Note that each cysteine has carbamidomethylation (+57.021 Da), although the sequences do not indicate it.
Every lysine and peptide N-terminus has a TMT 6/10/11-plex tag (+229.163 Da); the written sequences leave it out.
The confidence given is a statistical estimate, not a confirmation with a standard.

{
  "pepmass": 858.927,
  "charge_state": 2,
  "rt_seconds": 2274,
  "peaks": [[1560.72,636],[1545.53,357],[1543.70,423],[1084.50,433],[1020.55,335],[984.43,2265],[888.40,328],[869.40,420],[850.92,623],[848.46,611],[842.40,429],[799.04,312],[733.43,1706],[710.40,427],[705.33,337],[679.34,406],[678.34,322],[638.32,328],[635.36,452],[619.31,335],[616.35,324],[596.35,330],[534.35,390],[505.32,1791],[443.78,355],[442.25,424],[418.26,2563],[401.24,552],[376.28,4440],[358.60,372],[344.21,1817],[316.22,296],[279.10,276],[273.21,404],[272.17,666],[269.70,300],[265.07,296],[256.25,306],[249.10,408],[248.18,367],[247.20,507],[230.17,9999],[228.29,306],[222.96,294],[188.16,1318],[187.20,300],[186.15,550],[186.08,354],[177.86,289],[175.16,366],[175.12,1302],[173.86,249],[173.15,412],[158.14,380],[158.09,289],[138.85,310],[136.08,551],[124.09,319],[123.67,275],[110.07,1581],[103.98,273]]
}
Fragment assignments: 376.28 y1 +K; 505.32 y2 +E; 733.43 y4 +VE; 848.46 y5 +D; 344.21 b1 +N; 401.24 b2 +G; 619.31 b3 +W[Dioxidation]; 869.40 b5 +SY; 984.43 b6 +D; 616.35 y3-H2O; 316.22 a1; 136.08 imm Y; 230.17 intact tag
Top candidate: NGW[Dioxidation]SYDVEEK [high, 90%]
Elemental formula: C70[13C]8H115N15[15N]2O26 | Explained intensity: 52% | Backbone bonds with an ion: 7 of 9 | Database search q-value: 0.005 | Protein's organism: Mus musculus | Residues the ladder does not order: S4-Y5, V7-E8

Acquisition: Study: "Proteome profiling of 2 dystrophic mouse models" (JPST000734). The origin of the sample is Mus musculus. Sample details: strain: C57BL/6 background; material: tibialis anterior muscle; health: mixed: healthy and Duchenne muscular dystrophy models; time: 80 weeks of age; multiplexed genotypes: wild type, mdx, mdx52 (3 mice each); fraction: IEF fraction 37. The protein sample was treated with trypsin for digestion. Mass spectrometer: Q Exactive. Fragmentation method: HCD.